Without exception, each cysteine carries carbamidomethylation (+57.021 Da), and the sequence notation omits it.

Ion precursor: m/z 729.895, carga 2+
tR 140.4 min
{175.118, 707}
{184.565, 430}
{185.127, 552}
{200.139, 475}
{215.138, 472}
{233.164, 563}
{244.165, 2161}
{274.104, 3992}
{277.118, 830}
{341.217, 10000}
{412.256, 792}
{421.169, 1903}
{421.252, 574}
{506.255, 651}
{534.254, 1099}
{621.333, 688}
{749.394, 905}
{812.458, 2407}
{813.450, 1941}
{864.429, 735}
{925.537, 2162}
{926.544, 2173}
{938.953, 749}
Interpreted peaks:
y2 +PK: 244.17
y3 +P: 341.22
y4 +A: 412.26
y8: 812.46
y9 +I: 925.54
b3 +SGE: 274.10
b4 +F: 421.17
b5 +L: 534.25
internal IT: 215.14
internal EF: 277.12
y9 isotope: 926.54
Proposed sequence: SGEFLITAEVAPPK (0.99)
PTMs: none
Theoretical neutral mass: 1457.7766 Da
Intensity explained: 76%
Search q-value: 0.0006
Neutral mass: 1457.775 Da
Residues the ladder does not order: S1-E3, T7-V10, P13-K14

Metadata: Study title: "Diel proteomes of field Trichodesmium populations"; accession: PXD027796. Field populations of the nitrogen-fixing cyanobacterium Trichodesmium were sampled over a diel cycle in the subtropical Atlantic to follow day-night oscillations of the proteome. Colonies were collected in biological triplicate at several time points, and the study asks how photosynthesis and nitrogen fixation can occur together during the day. Sample details: organism: Trichodesmium; material: colonies of mixed morphology; setting: open ocean surface, subtropical Atlantic; extract: SDS protein extract, tryptic digest. The digest was prepared with trypsin. Instrument of acquisition: Q Exactive HF.